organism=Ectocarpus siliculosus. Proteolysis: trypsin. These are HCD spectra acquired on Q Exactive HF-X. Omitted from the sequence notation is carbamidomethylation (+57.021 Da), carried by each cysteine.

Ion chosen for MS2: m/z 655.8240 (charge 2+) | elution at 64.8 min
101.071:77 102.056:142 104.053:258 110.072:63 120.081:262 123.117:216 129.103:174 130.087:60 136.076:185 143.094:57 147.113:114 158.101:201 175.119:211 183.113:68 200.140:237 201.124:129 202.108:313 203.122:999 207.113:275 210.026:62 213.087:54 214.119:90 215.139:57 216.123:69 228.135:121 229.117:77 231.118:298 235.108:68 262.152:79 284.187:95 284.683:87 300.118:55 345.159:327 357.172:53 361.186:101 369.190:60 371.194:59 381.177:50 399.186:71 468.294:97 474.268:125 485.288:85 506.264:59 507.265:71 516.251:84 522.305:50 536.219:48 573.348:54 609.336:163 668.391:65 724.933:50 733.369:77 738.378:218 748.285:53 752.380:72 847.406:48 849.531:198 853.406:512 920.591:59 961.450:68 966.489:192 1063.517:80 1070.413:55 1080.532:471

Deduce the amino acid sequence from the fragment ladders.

The precursor's neutral mass is 1309.633 Da, given m/z 655.8240 and charge 2+.

y ions read from the C-terminal end; the starting point is water plus a proton (19.018):
y1 175.119: +156.101 = R
y2 262.152: +87.033 = S
y4 522.305: +260.153 = a gap that may be F + L/I (this step gives no order)
y5 609.336: +87.031 = S
y6 738.378: +129.042 = E
y7 853.406: +115.028 = D
y8 966.489: +113.083 = L/I
y9 1080.532: +114.043 = N
Mass difference, last y ion to MH+: 230.11 = a gap that may be E + T, or M + V (this step gives no order)

b ions read from the N-terminal end; the starting point is a proton (1.007):
b2 231.118: +230.111 = a gap that may be M + V (this step gives no order)
b3 345.159: +114.041 = N

Partial sequence: [230.111 Da]NLDES[260.153 Da]SR. L is written for L/I.

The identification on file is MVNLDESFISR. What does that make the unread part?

230.111: MV, 230.109 by calculation
260.153: FI, 260.152 by calculation
The whole peptide comes to 1309.634 Da, against 1309.633 measured.

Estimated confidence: 0.99
Annotated peaks: y1 at 175.119, y2 at 262.152, y4 at 522.305, y5 at 609.336, y6 at 738.378, y7 at 853.406, y8 at 966.489, y9 at 1080.532, b2 at 231.118, b3 at 345.159, y9-NH3 at 1063.517, a2 at 203.122, int IS-H2O at 183.113, int NL-CO at 200.140, int IS at 201.124, int SF-CO at 207.113, int VN at 214.119, int NL at 228.135, int LD at 229.117, int SF at 235.108, immonium E at 102.056, immonium M at 104.053, immonium F at 120.081
Looks chimeric with: ETSVITEVM(+15.99)NNCVLGER, 3+, precursor 656.31. Ions: y3 at 361.186, y4 at 474.268, y6 at 733.369, y7 at 847.406, y8 at 961.450